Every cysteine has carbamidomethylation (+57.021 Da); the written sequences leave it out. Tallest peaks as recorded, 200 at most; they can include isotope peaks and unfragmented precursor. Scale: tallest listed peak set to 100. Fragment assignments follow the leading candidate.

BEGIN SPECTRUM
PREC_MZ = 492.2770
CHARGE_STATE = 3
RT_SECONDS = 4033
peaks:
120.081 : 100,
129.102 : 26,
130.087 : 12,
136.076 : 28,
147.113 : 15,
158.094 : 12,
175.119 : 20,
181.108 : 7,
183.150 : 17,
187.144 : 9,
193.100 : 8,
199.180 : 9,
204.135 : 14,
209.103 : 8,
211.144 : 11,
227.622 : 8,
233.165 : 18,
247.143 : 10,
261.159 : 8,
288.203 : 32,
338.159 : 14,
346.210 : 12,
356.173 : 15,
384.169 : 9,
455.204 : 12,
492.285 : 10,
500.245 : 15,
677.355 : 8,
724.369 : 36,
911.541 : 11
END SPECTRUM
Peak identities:
F immonium: 120.081
y1-H2O: 129.102
PL-CO internal: 183.150
y1: 147.113
b3: 356.173
y2: 204.135
b3-H2O: 338.159
y4: 346.210
y1-NH3: 130.087
PL internal: 211.144
b2: 209.103
a2: 181.108
Possible sequences: {"HAFHAPLIEIAAGK": "strong"}
Mods: none | Chemical formula: C69H107N19O17 | Monoisotopic mass: 1473.8092 Da | Intensity explained: 49% | Bond coverage: 5 of 13 | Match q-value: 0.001 | Protein match: Uroporphyrinogen-III synthase (hemD, Q59683) | Protein positions: 25-38 | Protein's organism: Proteus mirabilis | Residues whose order the peaks leave open: H1-A2, H4-I10

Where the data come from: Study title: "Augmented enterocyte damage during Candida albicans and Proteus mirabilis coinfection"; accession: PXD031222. The study covers Candida albicans and Proteus mirabilis HI4320. Experimental condition: strain: HI4320; medium: KBM cell culture medium; treatment: none (unconditioned medium); time: 5 h. Digestion of the proteins employed trypsin. Acquisition was done on Q Exactive HF.